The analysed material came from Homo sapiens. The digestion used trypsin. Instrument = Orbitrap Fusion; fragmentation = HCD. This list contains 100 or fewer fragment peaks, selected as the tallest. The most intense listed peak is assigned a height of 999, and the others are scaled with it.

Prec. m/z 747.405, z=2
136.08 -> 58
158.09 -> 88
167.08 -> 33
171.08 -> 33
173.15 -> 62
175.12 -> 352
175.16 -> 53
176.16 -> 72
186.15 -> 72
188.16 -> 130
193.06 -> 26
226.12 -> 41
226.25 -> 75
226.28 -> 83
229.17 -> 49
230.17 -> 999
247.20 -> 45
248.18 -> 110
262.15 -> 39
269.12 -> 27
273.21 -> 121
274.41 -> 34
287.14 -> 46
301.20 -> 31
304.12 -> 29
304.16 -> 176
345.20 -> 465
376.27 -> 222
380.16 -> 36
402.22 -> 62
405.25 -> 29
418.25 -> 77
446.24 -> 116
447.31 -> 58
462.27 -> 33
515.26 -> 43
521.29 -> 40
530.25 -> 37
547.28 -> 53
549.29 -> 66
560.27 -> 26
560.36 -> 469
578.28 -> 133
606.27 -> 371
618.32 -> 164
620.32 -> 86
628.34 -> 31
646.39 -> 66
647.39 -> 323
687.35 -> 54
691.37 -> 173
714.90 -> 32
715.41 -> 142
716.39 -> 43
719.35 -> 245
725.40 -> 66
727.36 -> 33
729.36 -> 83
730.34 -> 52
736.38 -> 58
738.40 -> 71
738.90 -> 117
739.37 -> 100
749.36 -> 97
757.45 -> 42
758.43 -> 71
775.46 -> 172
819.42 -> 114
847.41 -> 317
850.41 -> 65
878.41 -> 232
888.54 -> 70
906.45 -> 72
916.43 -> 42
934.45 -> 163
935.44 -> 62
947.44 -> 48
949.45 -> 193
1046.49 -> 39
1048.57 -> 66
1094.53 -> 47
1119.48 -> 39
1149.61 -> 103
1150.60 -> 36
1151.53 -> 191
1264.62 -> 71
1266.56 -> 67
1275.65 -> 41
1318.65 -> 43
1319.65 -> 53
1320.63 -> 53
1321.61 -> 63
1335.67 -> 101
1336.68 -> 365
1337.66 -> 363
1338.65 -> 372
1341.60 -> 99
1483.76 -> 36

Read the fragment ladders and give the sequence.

For the precursor at m/z 747.405 in charge state 2+, the neutral mass is 1492.795 Da.

Take water plus a proton (19.018) as the start and read the y series from the C-terminus:
y1 376.27: +357.25 = K(+229.16)
y3 560.36: +184.09 = a gap that may be P + S (this step gives no order)
y4 647.39: +87.03 = S
y5 775.46: +128.07 = Q
y6 888.54: +113.08 = L/I
y7 1048.57: +160.03 = C(+57.02)
y8 1149.61: +101.04 = T
Last y -> MH+ (whole peptide): 344.19 = D with the terminal +229.16

b ladder, read from the N-terminal end, beginning with a proton (1.007):
b1 345.20: +344.19 = D with the terminal +229.16
b2 446.24: +101.04 = T
b3 606.27: +160.03 = C(+57.02)
b4 719.35: +113.08 = L/I
b5 847.41: +128.06 = Q
b6 934.45: +87.04 = S
What remains between the final b ion and the whole peptide (MH+, less water)? 541.34 = a gap, left open

Reading, N- to C-terminus: (+229.16)-DTC(+57.02)LQS[184.09 Da]K(+229.16) (unresolved stretches are given as masses). Any L could be I.

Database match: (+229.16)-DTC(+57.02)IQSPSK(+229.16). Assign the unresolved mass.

The gap of 184.09 is PS, calculated 184.085.
Its calculated mass is 1492.796 Da, and the precursor gives 1492.795.

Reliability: 99%
Identified fragments: 376.27 is y1 | 560.36 is y3 | 647.39 is y4 | 775.46 is y5 | 888.54 is y6 | 1048.57 is y7 | 1149.61 is y8 | 345.20 is b1 | 446.24 is b2 | 606.27 is b3 | 719.35 is b4 | 847.41 is b5 | 934.45 is b6 | 757.45 is y5-18 | 758.43 is y5-17 | 418.25 is a2 | 578.28 is a3 | 819.42 is a5 | 906.45 is a6 | 738.40 is precursor-18^2+ | 738.90 is precursor-17^2+ | 230.17 is intact tag